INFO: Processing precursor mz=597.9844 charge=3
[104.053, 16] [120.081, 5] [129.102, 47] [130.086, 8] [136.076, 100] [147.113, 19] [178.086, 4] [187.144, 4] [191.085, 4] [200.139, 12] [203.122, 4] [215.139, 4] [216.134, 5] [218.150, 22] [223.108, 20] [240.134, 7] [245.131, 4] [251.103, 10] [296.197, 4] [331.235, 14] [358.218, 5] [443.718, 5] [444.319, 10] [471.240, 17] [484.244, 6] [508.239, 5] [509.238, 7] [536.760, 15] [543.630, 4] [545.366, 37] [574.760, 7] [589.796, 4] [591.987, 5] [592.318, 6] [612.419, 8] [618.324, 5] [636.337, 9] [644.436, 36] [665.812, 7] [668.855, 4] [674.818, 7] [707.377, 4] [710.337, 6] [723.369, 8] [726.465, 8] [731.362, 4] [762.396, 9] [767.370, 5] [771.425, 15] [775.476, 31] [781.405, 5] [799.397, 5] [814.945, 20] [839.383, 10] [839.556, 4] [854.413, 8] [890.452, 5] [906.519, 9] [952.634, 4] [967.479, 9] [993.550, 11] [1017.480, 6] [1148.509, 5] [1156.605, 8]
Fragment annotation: y1 +K = 147.113; y2 +A = 218.150; y3 +L = 331.235; y4 +L = 444.319; y5 +T = 545.366; y6 +V = 644.436; y7 +M = 775.476; y8 +M = 906.519; y9 +S = 993.550; y10 +Y = 1156.605; y12^2 +EK = 707.377; y13^2 +K = 771.425; y14^2 +S = 814.945; y14^3 = 543.630; b2 +YS = 251.103; b4 +KE = 508.239; b5 +K = 636.337; b6 +Y = 799.397; b7^2 +S = 443.718; b8 +M = 1017.480; b8^2 = 509.238; b9 +M = 1148.509; b9^2 = 574.760; b11^2 +VT = 674.818; b12^2 +L = 731.362; y1-H2O = 129.102; y1-NH3 = 130.086; y2-H2O = 200.139; b5-H2O = 618.324; b11-H2O^2 = 665.812; a2 = 223.108; parent-H2O^3 = 591.987; parent-NH3^3 = 592.318; TL-CO internal = 187.144; TL internal = 215.139; SK internal = 216.134; immonium M = 104.053; immonium Y = 136.076
Interpretation: YSKEKYSMMVTLLAK 99%
Mods: none
Formula: C81H134N18O23S2
Mass error: +0.2 ppm
Share of listed intensity explained: 76%
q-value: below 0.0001
Source protein: Uncharacterized protein (Amuc_0126, B2ULS6)
Protein positions: 430-444
Organism: Akkermansia muciniphila
Precursor neutral mass: 1790.931 Da
Order not fixed by the main ion series: none

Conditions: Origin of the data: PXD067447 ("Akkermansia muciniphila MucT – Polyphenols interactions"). organism=Akkermansia muciniphila ATCC BAA-835. The sample: strain: MucT (ATCC BAA-835); material: cells; medium: basal medium; treatment: vehicle control; time: 12 h. The proteins had been digested by trypsin. Mass spectrometer Orbitrap Exploris 480, fragmentation HCD.